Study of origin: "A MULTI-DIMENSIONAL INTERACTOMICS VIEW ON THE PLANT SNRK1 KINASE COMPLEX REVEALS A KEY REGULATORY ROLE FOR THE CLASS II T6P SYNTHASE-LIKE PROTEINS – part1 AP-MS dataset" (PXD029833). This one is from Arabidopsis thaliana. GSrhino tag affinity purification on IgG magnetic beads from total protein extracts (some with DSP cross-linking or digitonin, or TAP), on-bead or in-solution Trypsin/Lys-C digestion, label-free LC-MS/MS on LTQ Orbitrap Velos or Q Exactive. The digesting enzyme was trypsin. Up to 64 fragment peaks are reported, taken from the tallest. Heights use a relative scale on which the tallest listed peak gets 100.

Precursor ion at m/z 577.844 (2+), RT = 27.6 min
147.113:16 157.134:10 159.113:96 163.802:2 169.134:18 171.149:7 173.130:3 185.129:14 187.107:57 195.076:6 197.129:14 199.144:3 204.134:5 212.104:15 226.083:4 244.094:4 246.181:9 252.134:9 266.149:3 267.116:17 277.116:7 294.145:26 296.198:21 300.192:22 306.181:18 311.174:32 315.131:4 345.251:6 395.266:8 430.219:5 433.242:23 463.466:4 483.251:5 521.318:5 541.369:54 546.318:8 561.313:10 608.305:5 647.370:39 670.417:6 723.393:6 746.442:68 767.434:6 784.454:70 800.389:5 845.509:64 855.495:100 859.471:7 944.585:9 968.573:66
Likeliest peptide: SVLANEPVVVK - 0.99
Modified residues: none | Monoisotopic mass: 1153.6707 Da | Explained intensity: 60% | Bond coverage: 8 of 10 | Measured neutral mass: 1153.673 Da | Cleavage: one end was not made by the enzyme
Peak identities: y1 147.113; int LA-CO 157.134; a2 159.113; int PV-CO 169.134; int VV-CO 171.149; int LA 185.129; b2 187.107; int PV 197.129; int VV 199.144; int NE-H2O 226.083; int NE 244.094; y2 246.181; int PVV 296.198; b3 300.192; int ANE 315.131; y3 345.251; int PVVV 395.266; y5 541.369; y6 670.417; y7-NH3 767.434; y7 784.454; y8 855.495; y9 968.573